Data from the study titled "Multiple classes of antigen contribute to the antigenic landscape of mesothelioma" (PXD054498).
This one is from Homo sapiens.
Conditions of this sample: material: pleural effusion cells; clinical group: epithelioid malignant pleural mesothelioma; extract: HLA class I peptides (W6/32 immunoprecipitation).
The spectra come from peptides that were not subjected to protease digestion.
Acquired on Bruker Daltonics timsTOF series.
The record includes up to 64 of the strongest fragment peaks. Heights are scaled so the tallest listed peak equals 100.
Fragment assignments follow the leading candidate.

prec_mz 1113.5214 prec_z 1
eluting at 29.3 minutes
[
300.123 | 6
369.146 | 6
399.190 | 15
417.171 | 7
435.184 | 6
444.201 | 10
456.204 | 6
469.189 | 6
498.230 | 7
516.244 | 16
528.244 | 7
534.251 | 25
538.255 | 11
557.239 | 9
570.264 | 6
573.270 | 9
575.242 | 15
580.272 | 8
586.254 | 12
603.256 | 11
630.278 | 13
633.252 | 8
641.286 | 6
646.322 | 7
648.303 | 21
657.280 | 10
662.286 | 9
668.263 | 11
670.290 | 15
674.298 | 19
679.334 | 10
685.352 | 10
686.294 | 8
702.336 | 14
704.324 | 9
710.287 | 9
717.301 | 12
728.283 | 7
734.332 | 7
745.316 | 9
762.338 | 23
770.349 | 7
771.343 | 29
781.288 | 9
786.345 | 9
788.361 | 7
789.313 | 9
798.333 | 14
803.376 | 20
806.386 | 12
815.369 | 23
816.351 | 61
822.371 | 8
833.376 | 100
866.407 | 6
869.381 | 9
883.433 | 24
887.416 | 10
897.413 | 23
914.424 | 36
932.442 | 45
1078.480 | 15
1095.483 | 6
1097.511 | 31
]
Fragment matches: 399.190 = int. VNNA, 435.184 = b4, 516.244 = b5-H2O, 534.251 = b5, 580.272 = y5, 630.278 = b6-H2O, 648.303 = b6, 679.334 = y6, 745.316 = b7-NH3, 762.338 = b7, 815.369 = b8-H2O, 816.351 = b8-NH3, 833.376 = b8, 866.407 = y8-NH3, 883.433 = y8, 914.424 = b9-H2O, 932.442 = b9, 1095.483 = parent-H2O
Interpretation: ETFGVNNAVY
Estimated probability: 99%
Other candidates: n/a
Mods: none
Molecular formula: C50H72N12O17
Neutral mass: 1112.514 Da
Order not shown by the fragments: E1-T2, F3-G4